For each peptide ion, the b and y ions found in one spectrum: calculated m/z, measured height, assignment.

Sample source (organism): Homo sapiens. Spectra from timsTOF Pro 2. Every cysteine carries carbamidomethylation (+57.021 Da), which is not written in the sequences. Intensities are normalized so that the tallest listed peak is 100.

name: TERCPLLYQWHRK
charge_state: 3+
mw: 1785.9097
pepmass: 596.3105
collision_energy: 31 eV
mz: [303.214, 313.680, 322.645, 379.187, 440.273, 459.241, 515.783, 517.260, 547.229, 581.290, 620.851, 626.352, 644.282, 742.859, 754.411, 757.366, 870.450, 917.474, 1030.558, 1033.514, 1161.572]
intensity: [100, 65, 51, 49, 64, 36, 44, 20, 41, 48, 72, 75, 15, 42, 38, 35, 28, 15, 29, 45, 19]
label: ["y2", "y4^2", "b5^2", "b6^2", "y3", "y6^2", "y7^2", "b8^2", "b4", "b9^2", "y9^2", "y4", "b5", "b11^2", "y5", "b6", "b7", "y6", "y7", "b8", "b9"]

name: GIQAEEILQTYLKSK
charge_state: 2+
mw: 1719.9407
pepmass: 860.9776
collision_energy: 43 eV
mz: [234.145, 362.240, 370.208, 475.324, 499.251, 628.294, 638.387, 739.435, 741.378, 854.462, 867.493, 980.578, 1083.568, 1093.662, 1222.704, 1246.631, 1422.784]
intensity: [79, 61, 37, 36, 35, 61, 39, 100, 35, 52, 54, 46, 26, 40, 42, 14, 49]
label: ["y2", "y3", "b4", "y4", "b5", "b6", "y5", "y6", "b7", "b8", "y7", "y8", "b10", "y9", "y10", "b11", "y12"]

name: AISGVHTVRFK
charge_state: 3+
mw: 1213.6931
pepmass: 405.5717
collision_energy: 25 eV
mz: [294.181, 394.232, 443.767, 450.282, 472.277, 515.793, 549.351, 572.335, 650.398, 787.457, 886.526, 943.547, 1030.579]
intensity: [8, 25, 26, 14, 12, 100, 14, 13, 44, 37, 7, 6, 7]
label: ["y2", "y6^2", "y7^2", "y3", "y8^2", "y9^2", "y4", "y10^2", "y5", "y6", "y7", "y8", "y9"]

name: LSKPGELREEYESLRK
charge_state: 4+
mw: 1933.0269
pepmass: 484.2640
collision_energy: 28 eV
mz: [303.214, 416.298, 441.264, 503.330, 527.264, 570.306, 605.315, 632.373, 651.838, 661.857, 726.378, 754.889, 795.436, 803.415, 867.463, 894.468, 1053.521, 1139.605]
intensity: [47, 34, 29, 100, 66, 52, 66, 43, 40, 42, 42, 74, 10, 76, 35, 5, 60, 40]
label: ["y2", "y3", "b8^2", "y4", "y8^2", "b10^2", "y9^2", "y5", "b11^2", "y10^2", "y11^2", "y12^2", "y6", "y13^2", "y14^2", "b15^2", "y8", "b10"]

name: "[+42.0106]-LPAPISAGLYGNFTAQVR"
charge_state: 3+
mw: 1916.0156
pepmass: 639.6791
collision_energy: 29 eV
mz: [528.267, 648.838, 749.419, 862.503, 1055.527, 1168.611]
intensity: [49, 97, 100, 67, 33, 44]
label: ["y9^2", "y12^2", "b8", "b9", "y9", "y10"]